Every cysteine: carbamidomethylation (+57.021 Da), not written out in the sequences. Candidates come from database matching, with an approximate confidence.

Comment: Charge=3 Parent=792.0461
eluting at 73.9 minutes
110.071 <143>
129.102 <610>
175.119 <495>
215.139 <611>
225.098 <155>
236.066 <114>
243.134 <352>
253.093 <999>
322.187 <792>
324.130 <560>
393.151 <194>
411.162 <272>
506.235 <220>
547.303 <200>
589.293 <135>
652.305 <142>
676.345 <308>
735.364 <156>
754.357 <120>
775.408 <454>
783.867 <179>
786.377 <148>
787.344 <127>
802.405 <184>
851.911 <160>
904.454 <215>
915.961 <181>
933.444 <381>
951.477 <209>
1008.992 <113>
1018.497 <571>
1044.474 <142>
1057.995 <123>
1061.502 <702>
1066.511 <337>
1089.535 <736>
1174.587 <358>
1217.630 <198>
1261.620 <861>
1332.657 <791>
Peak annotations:
y1 175.12
a2 215.14
b2 243.13
y4 547.30
y5 676.35
y19 3+ 754.36
y6 775.41
precursor-NH3 3+ 786.38
b7 787.34
y14 2+ 851.91
y7 904.45
y15 2+ 915.96
y16 2+ 951.48
y17 2+ 1008.99
y8 1018.50
y18-NH3 2+ 1058.00
y18 2+ 1066.51
y9 1089.54
y10 1217.63
Putative peptide: LEDDAKDNQQKANEVEQMIR
Reliability: 0.99
Chemical formula: C96H160N30O38S
Calculated mass: 2373.1231 Da
Matched intensity: 41%
Bond coverage: 15 of 19
Organism: Mus musculus
Neutral mass: 2373.116 Da
Order not shown by the fragments: N8-Q10, Q17-I19
Likely also present: DHASIQMNVAEVDR (2+), giving b2 253.09, b3 324.13, b4 411.16, y5 589.29, b6 652.31, y7 802.41, y8 933.44, y9 1061.50, y10 1174.59, y11 1261.62, y12 1332.66

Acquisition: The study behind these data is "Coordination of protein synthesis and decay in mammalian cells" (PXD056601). Derived from Mus musculus. The proteins underwent trypsin digestion. MS instrument: Orbitrap Exploris 480 | fragmentation: HCD.